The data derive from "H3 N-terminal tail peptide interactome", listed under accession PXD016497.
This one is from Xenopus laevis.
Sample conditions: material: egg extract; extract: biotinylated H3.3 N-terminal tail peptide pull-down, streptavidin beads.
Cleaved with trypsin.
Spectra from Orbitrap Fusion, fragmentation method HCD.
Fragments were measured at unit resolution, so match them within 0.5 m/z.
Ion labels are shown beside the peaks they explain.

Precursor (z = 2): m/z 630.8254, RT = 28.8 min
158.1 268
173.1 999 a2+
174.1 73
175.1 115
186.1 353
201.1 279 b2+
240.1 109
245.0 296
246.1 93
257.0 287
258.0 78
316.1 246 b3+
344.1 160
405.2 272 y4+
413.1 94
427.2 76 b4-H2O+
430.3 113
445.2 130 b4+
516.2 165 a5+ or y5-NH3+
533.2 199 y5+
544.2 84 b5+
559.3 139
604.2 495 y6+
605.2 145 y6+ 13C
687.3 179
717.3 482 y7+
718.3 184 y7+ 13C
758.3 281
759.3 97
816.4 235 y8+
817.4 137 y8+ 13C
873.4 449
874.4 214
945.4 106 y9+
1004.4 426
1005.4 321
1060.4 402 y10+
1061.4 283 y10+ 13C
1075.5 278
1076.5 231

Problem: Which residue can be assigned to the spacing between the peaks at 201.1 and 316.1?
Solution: A residue mass of 115.0, that of aspartate (D), matches the observed gap of 115.0.

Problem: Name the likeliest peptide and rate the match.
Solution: SIDEVIAQGNSK
P(correct): 0.99